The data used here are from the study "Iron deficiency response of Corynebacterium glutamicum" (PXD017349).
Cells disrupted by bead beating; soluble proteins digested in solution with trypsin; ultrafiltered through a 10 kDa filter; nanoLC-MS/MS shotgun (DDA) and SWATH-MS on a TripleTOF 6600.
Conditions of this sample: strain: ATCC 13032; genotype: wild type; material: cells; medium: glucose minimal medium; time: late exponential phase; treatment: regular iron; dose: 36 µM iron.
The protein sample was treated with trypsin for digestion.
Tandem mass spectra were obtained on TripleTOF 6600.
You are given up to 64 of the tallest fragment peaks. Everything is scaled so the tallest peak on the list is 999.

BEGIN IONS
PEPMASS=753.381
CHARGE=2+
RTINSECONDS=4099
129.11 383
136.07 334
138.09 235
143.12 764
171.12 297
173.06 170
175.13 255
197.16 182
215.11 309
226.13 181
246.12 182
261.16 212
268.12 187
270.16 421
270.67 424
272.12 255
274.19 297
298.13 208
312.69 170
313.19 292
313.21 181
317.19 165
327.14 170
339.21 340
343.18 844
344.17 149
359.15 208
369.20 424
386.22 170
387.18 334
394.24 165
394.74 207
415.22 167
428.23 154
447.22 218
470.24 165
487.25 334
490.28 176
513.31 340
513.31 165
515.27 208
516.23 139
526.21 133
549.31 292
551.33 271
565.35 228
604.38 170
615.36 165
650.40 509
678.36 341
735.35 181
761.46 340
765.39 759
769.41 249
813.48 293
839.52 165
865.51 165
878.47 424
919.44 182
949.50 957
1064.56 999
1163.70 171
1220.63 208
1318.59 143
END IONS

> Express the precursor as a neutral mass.
Take the m/z, subtract 1.00728, multiply what remains by 2, and you get 1504.747 Da.

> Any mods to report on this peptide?
No, nothing to report.

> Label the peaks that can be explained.
274.19 y(2) +VR; 549.31 y(4) +QF; 678.36 y(5) +E; 765.39 y(6) +S; 878.47 y(7) +L; 949.50 y(8) +A; 1220.63 y(11) +GVD; 171.12 b(2) +AV; 143.12 a(2); 272.12 internal VDG

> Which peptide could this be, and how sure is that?
AVDGVDALSEQFVR
Match confidence: 99%